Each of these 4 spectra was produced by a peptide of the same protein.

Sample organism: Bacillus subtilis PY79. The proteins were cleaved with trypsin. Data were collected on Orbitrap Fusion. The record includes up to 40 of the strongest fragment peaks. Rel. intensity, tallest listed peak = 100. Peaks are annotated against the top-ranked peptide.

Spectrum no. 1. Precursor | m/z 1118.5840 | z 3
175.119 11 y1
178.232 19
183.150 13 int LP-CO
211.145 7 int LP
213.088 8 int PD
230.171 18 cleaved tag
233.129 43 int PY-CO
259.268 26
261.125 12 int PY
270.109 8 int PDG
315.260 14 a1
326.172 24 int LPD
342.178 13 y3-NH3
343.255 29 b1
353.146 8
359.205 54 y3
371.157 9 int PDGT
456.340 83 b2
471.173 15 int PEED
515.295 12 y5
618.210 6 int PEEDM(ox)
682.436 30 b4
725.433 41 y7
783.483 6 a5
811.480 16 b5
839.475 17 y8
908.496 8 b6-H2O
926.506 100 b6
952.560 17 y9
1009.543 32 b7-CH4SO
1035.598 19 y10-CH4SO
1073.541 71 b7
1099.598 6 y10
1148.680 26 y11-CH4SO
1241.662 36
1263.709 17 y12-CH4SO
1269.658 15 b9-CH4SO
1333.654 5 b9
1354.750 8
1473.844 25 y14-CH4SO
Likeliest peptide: (tmt)-ILPEEDM(ox)PYLPDGTPIDIM(ox)LNPLGVPSR - 99%

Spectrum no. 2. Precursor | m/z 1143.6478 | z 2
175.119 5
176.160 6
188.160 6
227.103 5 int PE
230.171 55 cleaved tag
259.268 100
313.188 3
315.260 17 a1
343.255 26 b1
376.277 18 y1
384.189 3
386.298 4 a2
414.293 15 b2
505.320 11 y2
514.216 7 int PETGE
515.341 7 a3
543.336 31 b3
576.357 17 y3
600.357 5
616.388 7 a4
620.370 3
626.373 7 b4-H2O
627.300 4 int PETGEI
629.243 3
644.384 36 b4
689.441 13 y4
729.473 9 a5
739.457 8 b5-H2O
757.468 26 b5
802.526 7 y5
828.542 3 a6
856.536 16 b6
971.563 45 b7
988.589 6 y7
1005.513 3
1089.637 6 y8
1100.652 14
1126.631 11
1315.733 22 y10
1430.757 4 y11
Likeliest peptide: (tmt)-LAETLVDPETGEILAEK(tmt) - 99%

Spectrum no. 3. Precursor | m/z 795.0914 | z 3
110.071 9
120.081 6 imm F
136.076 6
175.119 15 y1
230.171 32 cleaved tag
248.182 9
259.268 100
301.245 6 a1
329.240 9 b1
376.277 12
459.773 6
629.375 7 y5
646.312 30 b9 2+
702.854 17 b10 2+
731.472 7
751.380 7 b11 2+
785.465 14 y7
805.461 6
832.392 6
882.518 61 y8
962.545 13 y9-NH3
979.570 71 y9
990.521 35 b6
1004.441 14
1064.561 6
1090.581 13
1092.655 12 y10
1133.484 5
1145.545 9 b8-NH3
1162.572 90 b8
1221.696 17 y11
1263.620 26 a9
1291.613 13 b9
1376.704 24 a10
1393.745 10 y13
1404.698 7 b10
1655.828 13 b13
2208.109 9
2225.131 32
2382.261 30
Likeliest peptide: (tmt)-VFNREDGDELPPGVNQLVR - 99%

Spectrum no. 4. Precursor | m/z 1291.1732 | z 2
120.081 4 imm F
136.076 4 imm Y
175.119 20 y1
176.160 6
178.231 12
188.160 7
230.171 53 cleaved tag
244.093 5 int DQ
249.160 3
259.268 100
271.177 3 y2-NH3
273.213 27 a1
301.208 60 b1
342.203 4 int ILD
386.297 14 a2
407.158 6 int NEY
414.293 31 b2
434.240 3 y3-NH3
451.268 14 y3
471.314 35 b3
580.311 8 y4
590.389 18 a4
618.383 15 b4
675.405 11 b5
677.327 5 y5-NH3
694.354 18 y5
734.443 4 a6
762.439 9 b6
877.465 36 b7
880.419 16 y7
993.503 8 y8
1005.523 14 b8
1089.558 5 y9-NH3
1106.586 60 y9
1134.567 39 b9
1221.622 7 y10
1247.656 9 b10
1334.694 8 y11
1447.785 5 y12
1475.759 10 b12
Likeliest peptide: (tmt)-ALGFGSDQEILDLIGENEYLR - 99%

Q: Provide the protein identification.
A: DNA-directed RNA polymerase subunit beta (rpoB, P37870).

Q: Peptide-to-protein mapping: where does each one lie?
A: ALGFGSDQEILDLIGENEYLR (198-218), LAETLVDPETGEILAEK (290-306), VFNREDGDELPPGVNQLVR (892-910), ILPEEDMPYLPDGTPIDIMLNPLGVPSR (938-965).

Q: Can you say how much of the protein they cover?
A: 7% coverage, from 85 of 1193 residues.